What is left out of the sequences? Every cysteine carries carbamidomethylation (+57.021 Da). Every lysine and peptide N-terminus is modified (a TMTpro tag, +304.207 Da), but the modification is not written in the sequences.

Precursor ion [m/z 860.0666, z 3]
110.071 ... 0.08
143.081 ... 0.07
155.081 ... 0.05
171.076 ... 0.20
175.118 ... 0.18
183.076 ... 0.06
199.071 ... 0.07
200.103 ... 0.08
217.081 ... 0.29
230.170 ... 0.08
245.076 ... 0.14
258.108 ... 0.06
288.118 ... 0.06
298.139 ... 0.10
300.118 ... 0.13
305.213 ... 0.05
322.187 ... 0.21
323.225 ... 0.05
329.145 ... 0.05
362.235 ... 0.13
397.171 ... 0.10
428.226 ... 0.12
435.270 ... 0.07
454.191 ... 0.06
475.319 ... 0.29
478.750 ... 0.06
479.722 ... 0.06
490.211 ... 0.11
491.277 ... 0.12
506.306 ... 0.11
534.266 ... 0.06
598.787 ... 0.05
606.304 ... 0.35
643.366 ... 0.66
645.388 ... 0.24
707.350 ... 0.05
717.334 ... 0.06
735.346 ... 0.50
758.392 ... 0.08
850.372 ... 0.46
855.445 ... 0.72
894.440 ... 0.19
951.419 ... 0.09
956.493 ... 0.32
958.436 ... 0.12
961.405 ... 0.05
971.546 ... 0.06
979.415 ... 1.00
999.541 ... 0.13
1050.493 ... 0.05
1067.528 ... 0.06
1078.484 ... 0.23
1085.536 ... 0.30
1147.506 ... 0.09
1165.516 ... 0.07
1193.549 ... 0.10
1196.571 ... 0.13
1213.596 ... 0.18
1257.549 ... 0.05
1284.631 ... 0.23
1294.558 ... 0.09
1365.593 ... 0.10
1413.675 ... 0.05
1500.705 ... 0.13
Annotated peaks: 110.071 [imm(H)] | 175.118 [y1] | 199.071 [SE-H2O internal] | 200.103 [AQ internal] | 217.081 [SE internal] | 245.076 [ED internal] | 258.108 [QE internal] | 288.118 [SEA internal] | 305.213 [cleaved tag] | 322.187 [y2] | 329.145 [EAQ internal] | 362.235 [b1] | 428.226 [y7(2+)] | 435.270 [y3] | 478.750 [y8(2+)] | 491.277 [b2] | 506.306 [y4] | 534.266 [y9-H2O(2+)] | 598.787 [y10-NH3(2+)] | 606.304 [b3] | 643.366 [y5] | 707.350 [a4] | 717.334 [b4-H2O] | 735.346 [b4] | 758.392 [y6] | 850.372 [b5] | 855.445 [y7] | 951.419 [a6] | 956.493 [y8] | 961.405 [b6-H2O] | 979.415 [b6] | 1050.493 [a7] | 1067.528 [y9-H2O] | 1078.484 [b7] | 1085.536 [y9] | 1147.506 [b8-H2O] | 1165.516 [b8] | 1196.571 [y10-NH3] | 1213.596 [y10] | 1284.631 [y11] | 1294.558 [b9] | 1365.593 [b10] | 1413.675 [y12] | 1500.705 [y13]
Candidate: GEDEDEVSEAQETPDHAIFR [99%]
Molecular formula: C102[13C]7H165N27[15N]2O43
Calculated mass: 2577.1792 Da
Explained intensity: 78%
Bonds covered: 19 of 19
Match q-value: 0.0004
From protein: Adipocyte enhancer-binding protein 1 (AEBP1, Q8IUX7)
Protein's organism: Homo sapiens
Observed mass: 2577.178 Da
Stretches of unproven order: none

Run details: This sample is of Homo sapiens origin. Digestion: trypsin. Instrument: Orbitrap Exploris 480; fragmentation: HCD.